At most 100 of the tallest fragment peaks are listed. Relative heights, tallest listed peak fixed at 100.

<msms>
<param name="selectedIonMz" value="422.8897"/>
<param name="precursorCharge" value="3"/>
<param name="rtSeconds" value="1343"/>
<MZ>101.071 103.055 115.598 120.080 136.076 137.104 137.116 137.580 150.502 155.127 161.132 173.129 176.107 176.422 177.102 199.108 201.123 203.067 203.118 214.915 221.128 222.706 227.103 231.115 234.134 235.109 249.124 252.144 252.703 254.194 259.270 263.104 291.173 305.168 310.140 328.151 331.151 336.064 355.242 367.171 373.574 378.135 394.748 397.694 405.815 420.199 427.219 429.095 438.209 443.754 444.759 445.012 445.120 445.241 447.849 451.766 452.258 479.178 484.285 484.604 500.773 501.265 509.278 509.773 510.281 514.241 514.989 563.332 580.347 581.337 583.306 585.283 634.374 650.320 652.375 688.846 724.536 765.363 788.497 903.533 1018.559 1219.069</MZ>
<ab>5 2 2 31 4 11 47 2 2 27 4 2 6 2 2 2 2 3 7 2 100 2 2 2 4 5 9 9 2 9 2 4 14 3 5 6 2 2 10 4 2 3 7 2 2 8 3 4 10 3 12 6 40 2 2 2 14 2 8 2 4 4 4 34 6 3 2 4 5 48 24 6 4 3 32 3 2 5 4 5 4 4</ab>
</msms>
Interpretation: TFDDK(+8)APETVK(+8)
Chance of being right: 0.99
Lower-ranked matches: none
Calculated mass: 1265.6474 Da; Bond coverage: 10 of 10; Organism: Escherichia coli; Precursor neutral mass: 1265.647 Da; Residues the ladder does not order: none
Annotated peaks: 120.08 [imm(F)]; 137.12 [y1-H2O]; 155.13 [y1]; 173.13 [internal TV-CO]; 199.11 [internal PE-CO]; 201.12 [internal TV]; 221.13 [a2]; 227.10 [internal PE]; 231.12 [b2-H2O]; 234.13 [y4-NH3^2]; 235.11 [internal FD-CO]; 249.12 [b2]; 252.14 [internal DK(+8)]; 254.19 [y2]; 263.10 [internal FD]; 291.17 [y5^2]; 310.14 [internal PET-H2O]; 328.15 [internal PET]; 355.24 [y3]; 367.17 [internal DDK(+8)]; 394.75 [y7^2]; 427.22 [internal PETV]; 438.21 [internal DDK(+8)A]; 452.26 [y8^2]; 479.18 [b4]; 484.29 [y4]; 500.77 [y9-H2O^2]; 501.27 [y9-NH3^2]; 509.77 [y9^2]; 514.24 [internal FDDK(+8)]; 563.33 [y5-H2O]; 581.34 [y5]; 583.31 [y10^2]; 652.38 [y6]; 765.36 [b7-H2O]

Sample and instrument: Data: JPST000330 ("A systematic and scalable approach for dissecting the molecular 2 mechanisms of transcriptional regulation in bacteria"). The specimen is from Escherichia coli. Protein digestion was performed with trypsin. Fragmentation was carried out by HCD, with LTQ Orbitrap Elite as the instrument.